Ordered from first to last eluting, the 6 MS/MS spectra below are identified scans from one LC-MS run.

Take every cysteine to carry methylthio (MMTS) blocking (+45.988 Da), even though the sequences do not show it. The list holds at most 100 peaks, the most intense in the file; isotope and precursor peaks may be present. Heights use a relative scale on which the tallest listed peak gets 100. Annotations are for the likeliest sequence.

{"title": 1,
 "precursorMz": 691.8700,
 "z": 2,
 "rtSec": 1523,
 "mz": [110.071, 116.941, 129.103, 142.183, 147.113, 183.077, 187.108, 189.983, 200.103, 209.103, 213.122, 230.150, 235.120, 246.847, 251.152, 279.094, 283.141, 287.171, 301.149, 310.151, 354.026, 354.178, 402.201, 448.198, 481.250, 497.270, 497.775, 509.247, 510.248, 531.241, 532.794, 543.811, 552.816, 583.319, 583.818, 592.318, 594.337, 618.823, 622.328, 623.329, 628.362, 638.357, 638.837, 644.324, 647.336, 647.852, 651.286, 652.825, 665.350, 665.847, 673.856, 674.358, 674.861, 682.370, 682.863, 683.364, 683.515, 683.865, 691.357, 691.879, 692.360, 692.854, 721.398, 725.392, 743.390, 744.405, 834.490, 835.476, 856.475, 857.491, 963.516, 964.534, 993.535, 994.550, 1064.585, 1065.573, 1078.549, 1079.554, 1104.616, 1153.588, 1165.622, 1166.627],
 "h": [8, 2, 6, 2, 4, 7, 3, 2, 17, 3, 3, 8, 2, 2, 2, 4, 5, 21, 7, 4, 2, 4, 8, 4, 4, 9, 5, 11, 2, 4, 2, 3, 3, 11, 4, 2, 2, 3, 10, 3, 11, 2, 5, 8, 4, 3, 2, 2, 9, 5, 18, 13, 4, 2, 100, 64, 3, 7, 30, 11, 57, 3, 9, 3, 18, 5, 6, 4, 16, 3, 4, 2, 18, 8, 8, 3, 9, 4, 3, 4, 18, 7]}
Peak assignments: 147.113 [y(1)], 592.318 [y(11) 2+], 200.103 [b(2)], 301.149 [b(3)], 509.247 [b(5)], 622.328 [b(6)], 721.398 [b(7)], 834.490 [b(8)], 963.516 [b(9)], 1078.549 [b(10)], 618.823 [b(12) 2+], 129.103 [y(1)-H2O], 230.150 [y(2)-H2O], 287.171 [y(3)-H2O], 402.201 [y(4)-H2O], 531.241 [y(5)-H2O], 644.324 [y(6)-H2O], 743.390 [y(7)-H2O], 856.475 [y(8)-H2O], 993.535 [y(9)-H2O], 497.270 [y(9)-H2O 2+], 1064.585 [y(10)-H2O], 1065.573 [y(10)-NH3], 532.794 [y(10)-H2O 2+], 1165.622 [y(11)-H2O], 583.319 [y(11)-H2O 2+], 647.336 [y(12)-H2O 2+], 183.077 [b(2)-NH3], 283.141 [b(3)-H2O], 354.178 [b(4)-H2O], 481.250 [a(5)], 594.337 [a(6)], 682.863 [prec-H2O 2+], 209.103 [int(AH)], 251.152 [int(HI)], 310.151 [int(TAH)], 110.071 [immonium H], 497.775 [y(9)-H2O 2+ 13C], 510.248 [b(5) 13C], 583.818 [y(11)-H2O 2+ 13C], 623.329 [b(6) 13C], 683.364 [prec-H2O 2+ 13C], 683.865 [prec-H2O 2+ 13C2], 1079.554 [b(10) 13C], 1166.627 [y(11)-H2O 13C]
Ranked matches:
1. AQTAHIVLEDGTK	very high
Error: +3.8 ppm; Intensity explained: 66%; Protein's organism: Rattus norvegicus

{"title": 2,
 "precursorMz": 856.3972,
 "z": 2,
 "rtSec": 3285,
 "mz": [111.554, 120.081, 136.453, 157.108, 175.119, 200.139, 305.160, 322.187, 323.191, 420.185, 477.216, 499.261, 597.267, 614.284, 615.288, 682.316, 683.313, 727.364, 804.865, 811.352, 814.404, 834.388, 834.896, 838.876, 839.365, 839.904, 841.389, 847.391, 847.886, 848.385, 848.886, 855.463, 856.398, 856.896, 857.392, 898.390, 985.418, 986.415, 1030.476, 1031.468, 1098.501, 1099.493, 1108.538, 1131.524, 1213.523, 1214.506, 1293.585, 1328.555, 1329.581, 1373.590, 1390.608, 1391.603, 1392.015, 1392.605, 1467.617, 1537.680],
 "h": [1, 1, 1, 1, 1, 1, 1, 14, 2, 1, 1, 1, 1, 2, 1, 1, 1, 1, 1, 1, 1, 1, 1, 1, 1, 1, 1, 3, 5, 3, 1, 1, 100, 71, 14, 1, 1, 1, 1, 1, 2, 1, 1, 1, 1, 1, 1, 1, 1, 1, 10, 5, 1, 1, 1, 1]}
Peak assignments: 175.119 [y(1)], 322.187 [y(2)], 682.316 [y(6)], 811.352 [y(7)], 898.390 [y(8)], 985.418 [y(9)], 1098.501 [y(10)], 1213.523 [y(11)], 1328.555 [y(12)], 499.261 [b(4)], 614.284 [b(5)], 727.364 [b(6)], 814.404 [b(7)], 1030.476 [b(9)], 1131.524 [b(10)], 1390.608 [b(13)], 1537.680 [b(14)], 157.108 [y(1)-H2O], 305.160 [y(2)-NH3], 420.185 [y(3)-NH3], 1467.617 [y(13)-NH3], 597.267 [b(5)-NH3], 1373.590 [b(13)-NH3], 200.139 [a(2)], 847.391 [prec-H2O 2+], 847.886 [prec-NH3 2+], 856.398 [prec 2+], 120.081 [immonium F], 323.191 [y(2) 13C], 615.288 [b(5) 13C], 683.313 [y(6) 13C], 848.385 [prec-NH3 2+ 13C], 848.886 [prec-NH3 2+ 13C2], 856.896 [prec 2+ 13C], 857.392 [prec 2+ 13C2], 986.415 [y(9) 13C], 1391.603 [b(13) 13C], 1392.605 [b(13) 13C2]
Ranked matches:
1. NLRDDISSETSGDFR	very high
Error: -0.6 ppm; Intensity explained: 97%; Protein's organism: Rattus norvegicus

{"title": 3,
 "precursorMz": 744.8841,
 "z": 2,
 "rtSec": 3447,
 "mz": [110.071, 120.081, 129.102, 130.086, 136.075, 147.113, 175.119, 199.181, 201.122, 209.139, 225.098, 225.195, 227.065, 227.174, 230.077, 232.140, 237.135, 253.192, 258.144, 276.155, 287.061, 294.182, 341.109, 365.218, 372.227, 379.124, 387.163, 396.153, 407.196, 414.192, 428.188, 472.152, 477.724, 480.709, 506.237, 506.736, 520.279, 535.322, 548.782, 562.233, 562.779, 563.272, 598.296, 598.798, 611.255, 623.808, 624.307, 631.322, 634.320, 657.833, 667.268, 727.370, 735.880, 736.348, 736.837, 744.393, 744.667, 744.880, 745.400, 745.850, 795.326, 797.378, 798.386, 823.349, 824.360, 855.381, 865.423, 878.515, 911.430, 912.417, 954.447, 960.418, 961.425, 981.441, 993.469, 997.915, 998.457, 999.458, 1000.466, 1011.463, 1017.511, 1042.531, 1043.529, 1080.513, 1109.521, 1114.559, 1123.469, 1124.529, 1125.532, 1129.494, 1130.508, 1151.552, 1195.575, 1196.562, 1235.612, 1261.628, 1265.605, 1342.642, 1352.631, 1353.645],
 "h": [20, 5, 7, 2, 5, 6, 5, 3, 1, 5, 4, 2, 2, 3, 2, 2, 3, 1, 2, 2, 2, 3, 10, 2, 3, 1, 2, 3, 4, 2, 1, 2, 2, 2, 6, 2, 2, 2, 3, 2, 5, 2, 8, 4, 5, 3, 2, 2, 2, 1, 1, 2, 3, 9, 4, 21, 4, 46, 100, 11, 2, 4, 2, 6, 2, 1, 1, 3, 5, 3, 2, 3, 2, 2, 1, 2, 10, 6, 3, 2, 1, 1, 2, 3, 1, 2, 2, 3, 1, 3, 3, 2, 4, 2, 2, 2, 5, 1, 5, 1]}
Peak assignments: 147.113 [y(1)], 294.182 [y(2)], 365.218 [y(3)], 535.322 [y(5)], 878.515 [y(8)], 387.163 [b(3)], 611.255 [b(5)], 855.381 [b(7)], 428.188 [b(7) 2+], 954.447 [b(8)], 477.724 [b(8) 2+], 1011.463 [b(9)], 506.237 [b(9) 2+], 1124.529 [b(10)], 562.779 [b(10) 2+], 1195.575 [b(11)], 598.296 [b(11) 2+], 1342.642 [b(12)], 129.102 [y(1)-H2O], 130.086 [y(1)-NH3], 657.833 [y(12)-H2O 2+], 993.469 [b(9)-H2O], 735.880 [prec-H2O 2+], 744.880 [prec 2+], 110.071 [immonium H], 120.081 [immonium F], 506.736 [b(9) 2+ 13C], 598.798 [b(11) 2+ 13C], 1125.532 [b(10) 13C]
Ranked matches:
1. RDDSHPFVGLAFK	very high
Error: +1.0 ppm; Intensity explained: 31%; Protein's organism: Rattus norvegicus
Probable second peptide in the scan: HSNASQSLCEIVR, charge 2, m/z 745.35; its peaks: 175.119 [y(1)], 225.098 [b(2)], 865.423 [y(7)], 1080.513 [y(9)], 1151.552 [y(10)], 1265.605 [y(11)], 1352.631 [y(12)]

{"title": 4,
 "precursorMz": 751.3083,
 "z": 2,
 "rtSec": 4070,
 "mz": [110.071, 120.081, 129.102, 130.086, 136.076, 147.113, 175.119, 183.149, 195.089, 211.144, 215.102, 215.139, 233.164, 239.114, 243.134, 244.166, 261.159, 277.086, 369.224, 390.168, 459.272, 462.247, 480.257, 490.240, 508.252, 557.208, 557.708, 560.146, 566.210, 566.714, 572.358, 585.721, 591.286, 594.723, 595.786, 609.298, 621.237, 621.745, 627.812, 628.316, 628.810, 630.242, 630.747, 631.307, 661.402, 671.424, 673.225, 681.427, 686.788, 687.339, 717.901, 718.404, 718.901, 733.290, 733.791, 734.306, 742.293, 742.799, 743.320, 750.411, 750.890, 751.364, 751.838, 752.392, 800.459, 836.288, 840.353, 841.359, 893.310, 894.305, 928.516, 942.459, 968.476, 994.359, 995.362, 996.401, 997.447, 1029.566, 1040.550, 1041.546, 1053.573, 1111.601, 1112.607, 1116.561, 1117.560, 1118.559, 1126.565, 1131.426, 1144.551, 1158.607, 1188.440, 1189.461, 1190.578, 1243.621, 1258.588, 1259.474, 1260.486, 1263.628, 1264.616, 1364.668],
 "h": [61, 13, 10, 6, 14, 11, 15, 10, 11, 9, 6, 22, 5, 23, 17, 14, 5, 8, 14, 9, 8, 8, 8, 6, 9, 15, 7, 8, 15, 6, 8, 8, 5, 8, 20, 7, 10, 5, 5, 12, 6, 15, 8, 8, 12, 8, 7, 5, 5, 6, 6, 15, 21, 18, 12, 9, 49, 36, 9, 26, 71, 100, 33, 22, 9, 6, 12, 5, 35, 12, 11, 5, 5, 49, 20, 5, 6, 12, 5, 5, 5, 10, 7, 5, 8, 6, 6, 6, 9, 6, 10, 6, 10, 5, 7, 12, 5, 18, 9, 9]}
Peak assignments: 175.119 [y(1)], 560.146 [y(4)], 673.225 [y(5)], 836.288 [y(6)], 893.310 [y(7)], 994.359 [y(8)], 1131.426 [y(9)], 566.210 [y(9) 2+], 1188.440 [y(10)], 594.723 [y(10) 2+], 1259.474 [y(11)], 630.242 [y(11) 2+], 686.788 [y(12) 2+], 243.134 [b(2)], 508.252 [b(5)], 609.298 [b(6)], 942.459 [b(9)], 557.208 [y(9)-H2O 2+], 585.721 [y(10)-H2O 2+], 621.237 [y(11)-H2O 2+], 490.240 [b(5)-H2O], 591.286 [b(6)-H2O], 215.139 [a(2)], 480.257 [a(5)], 742.293 [prec-H2O 2+], 195.089 [int(GH)], 239.114 [int(HT)], 110.071 [immonium H], 136.076 [immonium Y], 557.708 [y(9)-H2O 2+ 13C], 566.714 [y(9) 2+ 13C], 630.747 [y(11) 2+ 13C], 742.799 [prec-H2O 2+ 13C], 995.362 [y(8) 13C], 1260.486 [y(11) 13C]
Ranked matches:
1. ELAGHTGYLSCCR	very high
Error: +2.6 ppm; Intensity explained: 41%
Probable second peptide in the scan: VDEETQEVLGNLR, charge 2, m/z 751.38; its peaks: 215.102 [b(2)], 671.424 [y(6)], 800.459 [y(7)], 928.516 [y(8)], 1029.566 [y(9)], 1158.607 [y(10)]

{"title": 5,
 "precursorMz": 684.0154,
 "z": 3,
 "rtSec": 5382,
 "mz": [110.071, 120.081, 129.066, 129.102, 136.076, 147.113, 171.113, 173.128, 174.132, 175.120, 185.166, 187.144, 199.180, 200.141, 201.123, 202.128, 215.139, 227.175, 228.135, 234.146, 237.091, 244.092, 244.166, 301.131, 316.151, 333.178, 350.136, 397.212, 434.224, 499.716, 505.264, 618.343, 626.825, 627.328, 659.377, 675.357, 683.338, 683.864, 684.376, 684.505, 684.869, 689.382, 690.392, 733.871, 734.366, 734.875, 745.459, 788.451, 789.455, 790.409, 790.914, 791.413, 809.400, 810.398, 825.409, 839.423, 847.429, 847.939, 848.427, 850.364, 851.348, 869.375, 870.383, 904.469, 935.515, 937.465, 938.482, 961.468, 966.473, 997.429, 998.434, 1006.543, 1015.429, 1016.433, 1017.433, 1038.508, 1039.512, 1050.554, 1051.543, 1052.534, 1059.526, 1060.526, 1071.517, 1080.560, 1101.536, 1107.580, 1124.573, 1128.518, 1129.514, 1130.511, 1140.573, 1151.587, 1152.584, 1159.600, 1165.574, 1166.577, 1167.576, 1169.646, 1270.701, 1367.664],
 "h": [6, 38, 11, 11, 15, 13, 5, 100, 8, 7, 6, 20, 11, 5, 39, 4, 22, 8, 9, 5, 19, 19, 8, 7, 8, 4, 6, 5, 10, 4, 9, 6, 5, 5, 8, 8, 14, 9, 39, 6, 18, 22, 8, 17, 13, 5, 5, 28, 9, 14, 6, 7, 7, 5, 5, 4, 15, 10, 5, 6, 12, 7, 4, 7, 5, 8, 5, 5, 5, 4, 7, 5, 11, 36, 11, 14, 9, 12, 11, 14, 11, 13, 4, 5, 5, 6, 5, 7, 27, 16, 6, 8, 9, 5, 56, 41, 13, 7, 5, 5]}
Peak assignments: 147.113 [y(1)], 234.146 [y(2)], 397.212 [y(3)], 1052.534 [y(9)], 626.825 [y(11) 2+], 1367.664 [y(12)], 733.871 [y(13) 2+], 790.409 [y(14) 2+], 847.429 [y(15) 2+], 961.468 [y(17) 2+], 129.066 [b(2)], 244.092 [b(3)], 129.102 [y(1)-H2O], 1038.508 [b(11)-NH3], 110.071 [immonium H], 136.076 [immonium Y], 627.328 [y(11) 2+ 13C], 734.366 [y(13) 2+ 13C], 790.914 [y(14) 2+ 13C], 791.413 [y(14) 2+ 13C2], 1039.512 [b(11)-NH3 13C]
Ranked matches:
1. GADLNLVDSLGHNALYYSK	very high
Error: +3.7 ppm; Intensity explained: 18%; Protein's organism: Rattus norvegicus

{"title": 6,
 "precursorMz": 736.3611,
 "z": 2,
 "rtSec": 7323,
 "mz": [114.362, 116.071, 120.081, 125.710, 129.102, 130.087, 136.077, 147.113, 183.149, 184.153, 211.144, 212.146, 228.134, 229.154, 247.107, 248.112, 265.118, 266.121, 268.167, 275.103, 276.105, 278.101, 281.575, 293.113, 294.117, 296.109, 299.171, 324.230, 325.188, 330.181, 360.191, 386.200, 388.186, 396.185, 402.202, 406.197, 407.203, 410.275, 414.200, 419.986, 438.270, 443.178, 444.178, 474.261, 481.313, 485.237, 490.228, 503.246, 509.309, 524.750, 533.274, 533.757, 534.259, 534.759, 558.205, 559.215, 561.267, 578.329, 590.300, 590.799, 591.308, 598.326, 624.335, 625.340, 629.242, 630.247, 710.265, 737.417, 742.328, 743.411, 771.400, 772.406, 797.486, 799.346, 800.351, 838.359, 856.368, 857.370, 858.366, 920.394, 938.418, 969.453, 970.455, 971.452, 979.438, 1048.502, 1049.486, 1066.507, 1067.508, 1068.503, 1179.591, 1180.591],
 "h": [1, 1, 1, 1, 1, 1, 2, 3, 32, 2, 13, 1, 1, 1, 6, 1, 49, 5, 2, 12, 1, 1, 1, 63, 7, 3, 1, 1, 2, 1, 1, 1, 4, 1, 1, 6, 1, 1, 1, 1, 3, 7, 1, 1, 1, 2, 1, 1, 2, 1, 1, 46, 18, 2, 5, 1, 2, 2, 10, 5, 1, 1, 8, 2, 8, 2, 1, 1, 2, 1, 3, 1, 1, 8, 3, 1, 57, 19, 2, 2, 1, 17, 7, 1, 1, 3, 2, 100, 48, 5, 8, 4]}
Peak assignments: 147.113 [y(1)], 296.109 [y(2)], 443.178 [y(3)], 558.205 [y(4)], 629.242 [y(5)], 742.328 [y(6)], 799.346 [y(7)], 856.368 [y(8)], 969.453 [y(9)], 1066.507 [y(10)], 533.757 [y(10) 2+], 1179.591 [y(11)], 590.300 [y(11) 2+], 293.113 [b(2)], 406.197 [b(3)], 503.246 [b(4)], 129.102 [y(1)-H2O], 130.087 [y(1)-NH3], 278.101 [y(2)-H2O], 838.359 [y(8)-H2O], 1048.502 [y(10)-H2O], 1049.486 [y(10)-NH3], 524.750 [y(10)-H2O 2+], 275.103 [b(2)-H2O], 388.186 [b(3)-H2O], 598.326 [b(5)-H2O], 265.118 [a(2)], 183.149 [int(LP-CO)], 211.144 [int(LP)], 228.134 [int(IGG)], 268.167 [int(PIG)], 299.171 [int(GGLA)], 324.230 [int(LPI)], 325.188 [int(PIGG)], 438.270 [int(PIGGL)], 509.309 [int(PIGGLA)], 120.081 [immonium F], 136.077 [immonium Y], 184.153 [int(LP-CO) 13C], 212.146 [int(LP) 13C], 266.121 [a(2) 13C], 276.105 [b(2)-H2O 13C], 294.117 [b(2) 13C], 407.203 [b(3) 13C], 444.178 [y(3) 13C], 534.259 [y(10) 2+ 13C], 534.759 [y(10) 2+ 13C2], 590.799 [y(11) 2+ 13C], 630.247 [y(5) 13C], 800.351 [y(7) 13C], 857.370 [y(8) 13C], 858.366 [y(8) 13C2], 970.455 [y(9) 13C], 971.452 [y(9) 13C2], 1067.508 [y(10) 13C], 1068.503 [y(10) 13C2], 1180.591 [y(11) 13C]
Ranked matches:
1. EYLPIGGLADFCK	high
Error: +12.9 ppm; Intensity explained: 93%

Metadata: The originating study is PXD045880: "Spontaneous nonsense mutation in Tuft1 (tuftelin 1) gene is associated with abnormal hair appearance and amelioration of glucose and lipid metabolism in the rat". Species of origin: Rattus norvegicus. Liver powder solubilised in 1% SDS, reduced with TCEP, alkylated with MMTS, SP4 cleanup, Lys-C/trypsin digestion, C18 desalting; 50 cm C18 nanoLC, 120 min gradient, Orbitrap Exploris 480 DDA with FAIMS (-40/-60 V). Experimental condition: strain: BXH6 recombinant inbred; material: liver; genotype: Tuft1 nonsense mutant. The peptides result from digestion with trypsin. Run on Orbitrap Exploris 480, fragmented with HCD.